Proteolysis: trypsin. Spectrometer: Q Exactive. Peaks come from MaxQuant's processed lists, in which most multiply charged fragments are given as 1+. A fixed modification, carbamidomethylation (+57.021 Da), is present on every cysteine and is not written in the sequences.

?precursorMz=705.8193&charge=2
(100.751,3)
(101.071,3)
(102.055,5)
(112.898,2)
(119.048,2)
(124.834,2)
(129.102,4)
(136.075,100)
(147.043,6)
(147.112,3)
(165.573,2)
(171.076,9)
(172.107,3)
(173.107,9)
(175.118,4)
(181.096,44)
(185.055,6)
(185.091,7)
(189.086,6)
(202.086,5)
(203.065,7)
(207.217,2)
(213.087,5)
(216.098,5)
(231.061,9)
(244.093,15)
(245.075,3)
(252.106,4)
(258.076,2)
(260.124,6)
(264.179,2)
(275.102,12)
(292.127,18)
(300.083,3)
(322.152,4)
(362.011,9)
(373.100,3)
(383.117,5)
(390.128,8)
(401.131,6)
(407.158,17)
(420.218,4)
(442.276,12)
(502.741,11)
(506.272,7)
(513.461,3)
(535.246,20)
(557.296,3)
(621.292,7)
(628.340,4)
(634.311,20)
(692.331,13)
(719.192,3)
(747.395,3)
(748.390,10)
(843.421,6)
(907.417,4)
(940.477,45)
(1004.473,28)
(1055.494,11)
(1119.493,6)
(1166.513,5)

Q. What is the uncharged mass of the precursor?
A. It is 1409.624 Da, since (m/z − 1.00728) × 2 gives that value.

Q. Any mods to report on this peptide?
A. Yes - oxidation on M11.

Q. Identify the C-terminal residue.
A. Arginine, symbol R.

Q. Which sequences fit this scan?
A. YQDPSQADAIM(ox)R
Match confidence: 0.99
Other contenders: none found

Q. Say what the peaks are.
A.
imm Q: 101.071
imm Y: 136.075
y1: 175.118
internal PS: 185.091
internal DP: 213.087
internal SQ: 216.098
internal QD: 244.093
b2-NH3: 275.102
b2: 292.127
y2: 322.152
b3-NH3: 390.128
b3: 407.158
y4-CH4SO: 442.276
y9++: 502.741
y4: 506.272
y5-CH4SO: 557.296
y5: 621.292
y6-CH4SO: 628.340
y6: 692.331
y8-CH4SO: 843.421
y8: 907.417
y9-CH4SO: 940.477
y9: 1004.473
y10: 1119.493